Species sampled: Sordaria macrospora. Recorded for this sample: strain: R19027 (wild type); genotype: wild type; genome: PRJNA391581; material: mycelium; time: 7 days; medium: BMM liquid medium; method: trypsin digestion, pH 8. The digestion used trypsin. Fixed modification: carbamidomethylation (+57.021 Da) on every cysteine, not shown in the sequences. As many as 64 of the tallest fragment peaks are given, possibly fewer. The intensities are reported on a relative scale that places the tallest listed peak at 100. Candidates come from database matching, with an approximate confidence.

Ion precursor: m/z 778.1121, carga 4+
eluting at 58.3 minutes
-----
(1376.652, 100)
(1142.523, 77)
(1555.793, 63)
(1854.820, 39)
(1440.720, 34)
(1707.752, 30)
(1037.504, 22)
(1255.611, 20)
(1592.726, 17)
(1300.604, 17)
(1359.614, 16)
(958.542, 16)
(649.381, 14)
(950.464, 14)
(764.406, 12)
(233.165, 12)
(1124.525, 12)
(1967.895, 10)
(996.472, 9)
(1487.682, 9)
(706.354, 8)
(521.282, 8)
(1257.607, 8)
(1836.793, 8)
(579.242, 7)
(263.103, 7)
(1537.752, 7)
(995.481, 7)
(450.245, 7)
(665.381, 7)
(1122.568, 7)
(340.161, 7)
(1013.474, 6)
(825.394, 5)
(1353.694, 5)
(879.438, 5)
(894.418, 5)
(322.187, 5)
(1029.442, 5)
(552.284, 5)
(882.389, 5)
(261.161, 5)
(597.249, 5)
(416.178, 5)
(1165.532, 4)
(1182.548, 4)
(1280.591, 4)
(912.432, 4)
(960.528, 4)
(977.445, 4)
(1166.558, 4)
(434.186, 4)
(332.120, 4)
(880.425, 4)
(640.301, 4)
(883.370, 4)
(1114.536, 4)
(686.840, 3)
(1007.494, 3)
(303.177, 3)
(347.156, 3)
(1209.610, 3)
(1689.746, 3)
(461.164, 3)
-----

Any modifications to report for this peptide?
None.

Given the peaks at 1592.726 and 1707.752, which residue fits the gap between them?
The separation is 115.026, consistent with aspartate (D) at residue mass 115.027.

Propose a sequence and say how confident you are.
IFGPHLCSTEIFDSEPNQSADDKAFQR [0.99]

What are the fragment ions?
233.165 a2, 261.161 b2, 263.103 FD internal, 303.177 y2, 340.161 PNQ internal, 450.245 y3, 521.282 y4, 552.284 b5, 640.301 y11++, 649.381 y5, 665.381 b6, 764.406 y6, 825.394 b7, 879.438 y7, 894.418 b8-H2O, 912.432 b8, 950.464 y8, 995.481 b9-H2O, 1013.474 b9, 1037.504 y9, 1114.536 a10, 1124.525 b10-H2O, 1142.523 b10, 1255.611 b11, 1359.614 y12-NH3, 1376.652 y12, 1487.682 y13-H2O, 1592.726 y14, 1689.746 y15-H2O, 1707.752 y15, 1836.793 y16-H2O, 1854.820 y16, 1967.895 y17

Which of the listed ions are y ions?
y2, y3, y4, y5, y6, y7, y8, y9, y11, y12, y14, y15, y16 and y17.

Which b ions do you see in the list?
b2, b5, b6, b7, b8, b9, b10 and b11.